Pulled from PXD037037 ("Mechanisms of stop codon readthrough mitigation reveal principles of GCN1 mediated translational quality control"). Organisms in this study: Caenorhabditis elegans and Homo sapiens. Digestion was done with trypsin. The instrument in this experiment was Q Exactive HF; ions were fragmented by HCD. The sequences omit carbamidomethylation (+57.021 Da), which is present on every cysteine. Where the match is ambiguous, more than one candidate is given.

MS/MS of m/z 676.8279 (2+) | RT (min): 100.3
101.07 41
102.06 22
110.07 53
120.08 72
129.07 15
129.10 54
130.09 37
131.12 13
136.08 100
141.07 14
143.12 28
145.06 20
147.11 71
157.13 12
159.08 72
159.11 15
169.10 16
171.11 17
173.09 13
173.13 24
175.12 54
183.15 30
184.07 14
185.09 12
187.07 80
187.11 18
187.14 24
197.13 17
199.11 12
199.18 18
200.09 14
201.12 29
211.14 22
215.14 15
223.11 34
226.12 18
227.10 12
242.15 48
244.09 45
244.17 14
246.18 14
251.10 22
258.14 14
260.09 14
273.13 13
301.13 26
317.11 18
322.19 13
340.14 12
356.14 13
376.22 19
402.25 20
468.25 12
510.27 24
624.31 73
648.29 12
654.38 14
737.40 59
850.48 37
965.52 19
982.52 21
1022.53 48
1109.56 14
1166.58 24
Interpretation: DAGSGDLLNSTFR
Confidence: 99%
Modified residues: none
Elemental formula: C56H89N17O22
Calculated mass: 1351.6368 Da
Matched intensity: 37%
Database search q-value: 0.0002
Measured neutral mass: 1351.641 Da
Order not fixed by the main ion series: D1-A2, S10-T11
Fragment annotation: 175.12 is y1, 322.19 is y2, 510.27 is y4, 624.31 is y5, 737.40 is y6, 850.48 is y7, 965.52 is y8, 1022.53 is y9, 1109.56 is y10, 1166.58 is y11, 187.07 is b2, 244.09 is b3, 159.08 is a2, 260.09 is internal SGD, 317.11 is internal GSGD, 120.08 is imm. F